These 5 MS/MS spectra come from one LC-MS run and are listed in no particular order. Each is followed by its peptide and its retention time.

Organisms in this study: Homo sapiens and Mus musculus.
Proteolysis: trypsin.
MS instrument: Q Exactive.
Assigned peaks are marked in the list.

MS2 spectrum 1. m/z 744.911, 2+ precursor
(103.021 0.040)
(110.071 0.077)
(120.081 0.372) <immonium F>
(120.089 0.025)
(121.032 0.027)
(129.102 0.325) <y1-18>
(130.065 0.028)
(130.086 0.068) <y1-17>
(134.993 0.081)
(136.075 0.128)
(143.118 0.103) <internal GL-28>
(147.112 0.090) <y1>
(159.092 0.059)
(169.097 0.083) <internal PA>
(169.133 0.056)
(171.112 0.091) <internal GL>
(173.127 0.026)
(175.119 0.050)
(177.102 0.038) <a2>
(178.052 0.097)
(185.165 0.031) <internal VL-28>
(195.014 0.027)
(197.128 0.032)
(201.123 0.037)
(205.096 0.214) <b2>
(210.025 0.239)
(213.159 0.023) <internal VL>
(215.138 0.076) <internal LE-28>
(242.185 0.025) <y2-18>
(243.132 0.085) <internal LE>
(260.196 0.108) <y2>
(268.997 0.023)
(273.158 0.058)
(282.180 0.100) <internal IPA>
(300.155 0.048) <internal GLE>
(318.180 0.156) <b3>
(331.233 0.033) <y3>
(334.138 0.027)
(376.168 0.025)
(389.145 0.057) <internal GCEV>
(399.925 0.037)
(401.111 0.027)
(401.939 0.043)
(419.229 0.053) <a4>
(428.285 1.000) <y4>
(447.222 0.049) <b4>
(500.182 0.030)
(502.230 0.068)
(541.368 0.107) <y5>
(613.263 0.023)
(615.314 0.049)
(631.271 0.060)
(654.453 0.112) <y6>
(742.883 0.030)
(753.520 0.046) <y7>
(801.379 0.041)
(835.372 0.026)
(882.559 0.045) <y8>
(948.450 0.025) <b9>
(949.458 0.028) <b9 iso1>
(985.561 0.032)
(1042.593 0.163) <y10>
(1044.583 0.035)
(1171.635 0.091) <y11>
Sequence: FGLEGCEVLIPALK
How sure: 99%
Alternatives: nothing close
Elution time: 136.4 minutes

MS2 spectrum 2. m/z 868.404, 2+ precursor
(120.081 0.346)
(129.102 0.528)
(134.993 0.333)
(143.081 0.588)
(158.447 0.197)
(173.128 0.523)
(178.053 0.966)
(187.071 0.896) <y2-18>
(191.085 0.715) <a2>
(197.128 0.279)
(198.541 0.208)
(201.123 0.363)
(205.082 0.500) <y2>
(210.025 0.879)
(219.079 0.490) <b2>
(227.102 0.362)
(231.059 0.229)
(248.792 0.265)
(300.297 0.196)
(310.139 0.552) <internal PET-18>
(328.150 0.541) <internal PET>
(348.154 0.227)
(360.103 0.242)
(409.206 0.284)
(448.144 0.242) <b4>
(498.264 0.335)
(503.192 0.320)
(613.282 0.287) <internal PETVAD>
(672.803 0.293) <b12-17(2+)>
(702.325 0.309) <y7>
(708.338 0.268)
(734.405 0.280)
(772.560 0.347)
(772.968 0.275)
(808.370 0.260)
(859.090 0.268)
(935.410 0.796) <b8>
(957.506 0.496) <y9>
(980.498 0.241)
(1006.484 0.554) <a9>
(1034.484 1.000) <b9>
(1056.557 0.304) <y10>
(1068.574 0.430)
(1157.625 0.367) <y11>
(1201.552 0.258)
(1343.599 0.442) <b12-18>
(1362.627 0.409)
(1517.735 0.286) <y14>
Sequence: SMDNMTVRVPETVADA
How sure: 99%
Alternatives: nothing close
Elution time: 106.2 minutes

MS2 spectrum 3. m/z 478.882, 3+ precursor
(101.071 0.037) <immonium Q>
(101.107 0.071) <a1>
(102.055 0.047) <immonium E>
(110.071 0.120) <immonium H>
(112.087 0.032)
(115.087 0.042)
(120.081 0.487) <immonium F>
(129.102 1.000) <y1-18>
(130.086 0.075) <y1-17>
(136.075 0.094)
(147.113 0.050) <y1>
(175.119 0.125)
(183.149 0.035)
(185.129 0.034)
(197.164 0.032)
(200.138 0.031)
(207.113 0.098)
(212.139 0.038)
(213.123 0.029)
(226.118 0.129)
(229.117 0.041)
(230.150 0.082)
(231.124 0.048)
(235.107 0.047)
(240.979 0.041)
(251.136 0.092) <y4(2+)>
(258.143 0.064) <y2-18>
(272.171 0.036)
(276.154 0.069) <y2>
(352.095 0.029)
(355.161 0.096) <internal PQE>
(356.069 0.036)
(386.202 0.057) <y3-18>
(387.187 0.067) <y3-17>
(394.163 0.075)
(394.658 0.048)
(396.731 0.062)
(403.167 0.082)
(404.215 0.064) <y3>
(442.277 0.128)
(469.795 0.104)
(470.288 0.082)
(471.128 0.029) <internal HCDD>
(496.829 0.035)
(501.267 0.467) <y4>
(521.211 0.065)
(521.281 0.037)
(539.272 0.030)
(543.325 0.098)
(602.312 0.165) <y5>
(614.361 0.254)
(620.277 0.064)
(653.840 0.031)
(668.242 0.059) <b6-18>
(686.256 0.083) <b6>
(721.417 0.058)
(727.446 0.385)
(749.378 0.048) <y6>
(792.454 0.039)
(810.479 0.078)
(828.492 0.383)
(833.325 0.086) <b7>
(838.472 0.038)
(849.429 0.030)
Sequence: KHCDDSFTPQEK
How sure: 99%
Alternatives: nothing close
Elution time: 34.5 minutes

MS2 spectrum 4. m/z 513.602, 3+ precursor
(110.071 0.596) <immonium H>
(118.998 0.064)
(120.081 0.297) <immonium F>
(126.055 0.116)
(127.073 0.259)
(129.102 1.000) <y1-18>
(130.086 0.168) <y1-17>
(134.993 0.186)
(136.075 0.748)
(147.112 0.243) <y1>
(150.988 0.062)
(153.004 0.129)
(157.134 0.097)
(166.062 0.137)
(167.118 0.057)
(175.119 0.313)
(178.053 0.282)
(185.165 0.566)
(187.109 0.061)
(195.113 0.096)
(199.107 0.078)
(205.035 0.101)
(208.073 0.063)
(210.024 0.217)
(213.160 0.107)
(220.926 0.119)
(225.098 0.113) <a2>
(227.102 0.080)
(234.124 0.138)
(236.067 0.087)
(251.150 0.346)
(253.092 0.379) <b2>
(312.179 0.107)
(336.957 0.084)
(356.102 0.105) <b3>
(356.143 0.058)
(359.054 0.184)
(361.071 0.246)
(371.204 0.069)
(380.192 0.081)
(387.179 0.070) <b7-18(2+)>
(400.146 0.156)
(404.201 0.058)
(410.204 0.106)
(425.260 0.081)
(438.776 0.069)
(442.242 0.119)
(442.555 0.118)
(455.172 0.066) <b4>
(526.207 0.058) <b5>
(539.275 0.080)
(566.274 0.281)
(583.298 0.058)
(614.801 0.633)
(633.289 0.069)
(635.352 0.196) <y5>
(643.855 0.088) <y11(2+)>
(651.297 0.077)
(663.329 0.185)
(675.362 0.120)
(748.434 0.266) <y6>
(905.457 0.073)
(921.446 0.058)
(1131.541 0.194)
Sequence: DHCVAHKLFNNLK
How sure: 99%
Alternatives: nothing close
Elution time: 78.8 minutes

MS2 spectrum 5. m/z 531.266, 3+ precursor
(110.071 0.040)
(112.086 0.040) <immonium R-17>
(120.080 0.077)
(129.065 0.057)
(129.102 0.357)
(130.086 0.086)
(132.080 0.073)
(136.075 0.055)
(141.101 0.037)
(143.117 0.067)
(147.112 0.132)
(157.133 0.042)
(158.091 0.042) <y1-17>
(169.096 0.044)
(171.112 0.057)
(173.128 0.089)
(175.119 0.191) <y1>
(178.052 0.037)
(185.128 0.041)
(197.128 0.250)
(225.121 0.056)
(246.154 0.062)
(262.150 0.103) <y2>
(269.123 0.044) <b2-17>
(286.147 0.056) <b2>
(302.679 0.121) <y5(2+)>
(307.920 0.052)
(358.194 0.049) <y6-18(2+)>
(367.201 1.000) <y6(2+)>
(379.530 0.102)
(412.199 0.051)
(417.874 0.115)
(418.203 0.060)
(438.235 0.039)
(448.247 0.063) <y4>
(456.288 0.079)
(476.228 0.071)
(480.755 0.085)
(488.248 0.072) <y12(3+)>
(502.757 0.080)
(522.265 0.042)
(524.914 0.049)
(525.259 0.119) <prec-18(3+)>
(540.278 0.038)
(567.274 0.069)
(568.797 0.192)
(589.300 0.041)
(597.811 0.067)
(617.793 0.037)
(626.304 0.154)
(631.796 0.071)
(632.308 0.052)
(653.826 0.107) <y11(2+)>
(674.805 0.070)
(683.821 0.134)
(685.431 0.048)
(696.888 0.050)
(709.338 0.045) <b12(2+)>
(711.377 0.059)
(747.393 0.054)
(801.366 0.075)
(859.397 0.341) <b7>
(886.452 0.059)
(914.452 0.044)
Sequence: ERLELCDERVSSR
How sure: 99%
Alternatives: nothing close
Elution time: 66.7 minutes